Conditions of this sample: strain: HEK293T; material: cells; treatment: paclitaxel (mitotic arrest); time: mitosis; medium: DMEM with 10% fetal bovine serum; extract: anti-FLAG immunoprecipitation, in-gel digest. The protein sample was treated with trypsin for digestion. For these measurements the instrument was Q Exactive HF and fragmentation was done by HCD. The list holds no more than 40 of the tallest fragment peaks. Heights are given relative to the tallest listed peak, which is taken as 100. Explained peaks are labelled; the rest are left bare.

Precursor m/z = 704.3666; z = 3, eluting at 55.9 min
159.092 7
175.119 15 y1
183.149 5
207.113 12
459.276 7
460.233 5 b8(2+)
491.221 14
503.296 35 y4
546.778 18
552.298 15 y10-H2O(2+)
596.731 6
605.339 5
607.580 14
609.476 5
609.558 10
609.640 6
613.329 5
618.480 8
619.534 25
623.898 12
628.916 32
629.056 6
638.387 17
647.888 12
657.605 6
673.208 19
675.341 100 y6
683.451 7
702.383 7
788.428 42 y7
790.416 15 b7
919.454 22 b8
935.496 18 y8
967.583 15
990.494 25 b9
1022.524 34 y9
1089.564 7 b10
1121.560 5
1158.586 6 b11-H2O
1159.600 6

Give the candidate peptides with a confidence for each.
  KFGEITNEAVSFLGDSLQR	0.99

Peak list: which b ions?
b7, b8, b9 and b10.

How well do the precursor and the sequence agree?
Computed m/z 704.3638, giving +4.0 ppm error.

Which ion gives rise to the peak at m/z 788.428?
The annotation at m/z 788.428 is y7, which stands for the last 7 residues (LGDSLQR), charge 1+.

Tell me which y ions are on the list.
y1, y4, y6, y7, y8 and y9.